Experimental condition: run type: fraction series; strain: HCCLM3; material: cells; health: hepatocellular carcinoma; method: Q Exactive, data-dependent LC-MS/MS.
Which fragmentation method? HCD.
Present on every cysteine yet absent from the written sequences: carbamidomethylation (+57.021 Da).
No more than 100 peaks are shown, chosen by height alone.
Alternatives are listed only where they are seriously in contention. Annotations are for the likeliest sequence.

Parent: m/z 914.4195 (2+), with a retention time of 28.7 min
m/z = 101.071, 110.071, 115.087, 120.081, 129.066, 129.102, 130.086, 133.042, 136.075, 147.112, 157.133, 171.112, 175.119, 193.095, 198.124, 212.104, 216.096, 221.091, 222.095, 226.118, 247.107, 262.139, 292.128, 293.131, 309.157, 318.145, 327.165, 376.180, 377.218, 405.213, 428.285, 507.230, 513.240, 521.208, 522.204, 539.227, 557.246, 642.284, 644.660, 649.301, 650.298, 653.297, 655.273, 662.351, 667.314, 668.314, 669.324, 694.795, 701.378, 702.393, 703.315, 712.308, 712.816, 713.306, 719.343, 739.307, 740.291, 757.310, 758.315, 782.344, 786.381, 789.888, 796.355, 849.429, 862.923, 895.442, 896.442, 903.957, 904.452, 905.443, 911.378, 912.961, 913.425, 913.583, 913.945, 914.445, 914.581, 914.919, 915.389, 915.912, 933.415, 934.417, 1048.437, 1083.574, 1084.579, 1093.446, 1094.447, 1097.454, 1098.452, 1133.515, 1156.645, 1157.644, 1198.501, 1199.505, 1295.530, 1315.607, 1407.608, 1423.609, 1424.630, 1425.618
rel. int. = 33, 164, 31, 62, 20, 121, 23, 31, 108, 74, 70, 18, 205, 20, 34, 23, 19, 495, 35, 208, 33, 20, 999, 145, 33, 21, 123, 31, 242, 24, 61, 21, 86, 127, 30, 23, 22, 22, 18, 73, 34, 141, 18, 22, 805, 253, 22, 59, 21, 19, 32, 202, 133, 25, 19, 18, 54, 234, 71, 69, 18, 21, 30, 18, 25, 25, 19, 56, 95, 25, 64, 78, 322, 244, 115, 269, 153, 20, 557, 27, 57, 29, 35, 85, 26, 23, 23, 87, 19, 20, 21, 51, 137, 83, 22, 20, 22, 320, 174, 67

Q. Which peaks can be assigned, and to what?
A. y(1)+ = 147.112; y(2)+ = 262.139; y(3)+ = 376.180; y(4)+ = 513.240; y(6)+ = 667.314; y(7)+ = 782.344; y(8)+ = 911.378; y(9)+ = 1097.454; y(10)+ = 1198.501; y(12)+ = 1423.609; y(12)++ = 712.308; b(2)+ = 221.091; b(3)+ = 292.128; b(4)+ = 405.213; b(12)+ = 1315.607; y(1)-H2O+ = 129.102; y(1)-NH3+ = 130.086; y(6)-H2O+ = 649.301; y(11)-NH3++ = 655.273; y(12)-H2O++ = 703.315; a(2)+ = 193.095; a(4)+ = 377.218; internal-GA = 129.066; internal-PQ-CO = 198.124; internal-PQ = 226.118; internal-PQT-H2O = 309.157; internal-PQT = 327.165; internal-PGHND = 521.208; internal-PQTWE = 642.284; internal-PQTWED = 757.310; Imm-Q = 101.071; Imm-H = 110.071; Imm-Y = 136.075; b(2)+ 13C = 222.095; b(3)+ 13C = 293.131; y(6)+ 13C = 668.314; y(12)++ 13C = 712.816; internal-PQTWED 13C = 758.315; y(9)+ 13C = 1098.452; y(10)+ 13C = 1199.505

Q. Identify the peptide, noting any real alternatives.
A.
1. YGAIPQTWEDPGHNDK	99%

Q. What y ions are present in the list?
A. y1, y2, y3, y4, y6, y7, y8, y9, y10 and y12.